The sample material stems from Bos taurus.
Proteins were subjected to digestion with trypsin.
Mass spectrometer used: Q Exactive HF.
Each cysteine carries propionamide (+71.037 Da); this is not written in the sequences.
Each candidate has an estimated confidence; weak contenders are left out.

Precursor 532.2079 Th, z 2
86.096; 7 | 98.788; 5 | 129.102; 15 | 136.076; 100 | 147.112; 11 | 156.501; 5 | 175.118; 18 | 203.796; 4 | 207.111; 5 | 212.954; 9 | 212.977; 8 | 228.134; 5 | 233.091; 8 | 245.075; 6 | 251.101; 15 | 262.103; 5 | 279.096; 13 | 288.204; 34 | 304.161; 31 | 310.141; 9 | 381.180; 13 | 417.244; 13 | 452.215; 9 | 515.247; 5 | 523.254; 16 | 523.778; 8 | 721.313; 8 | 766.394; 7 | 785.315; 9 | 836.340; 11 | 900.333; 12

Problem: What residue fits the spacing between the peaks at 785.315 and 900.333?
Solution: For a gap of 115.018, the match is aspartate (D), with residue mass 115.027.

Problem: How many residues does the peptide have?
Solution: A total of 9 residues.

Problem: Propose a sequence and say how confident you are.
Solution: YDDM[Oxidation]ASAM[Oxidation]K, 99%

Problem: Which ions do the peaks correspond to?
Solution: 129.10 -> y1-H2O, 136.08 -> imm Y, 147.11 -> y1, 251.10 -> a2, 279.10 -> b2, 452.22 -> y4, 523.25 -> y5, 721.31 -> y7-CH4SO, 785.32 -> y7, 836.34 -> y8-CH4SO, 900.33 -> y8

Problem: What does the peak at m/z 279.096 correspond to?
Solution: The peak at m/z 279.096 comes from b2, that is, the first 2 residues (YD), charge 1+.

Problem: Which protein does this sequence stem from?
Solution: 14-3-3 protein eta (YWHAH, P68509), residues 20 to 28.

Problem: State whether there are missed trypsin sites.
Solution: No.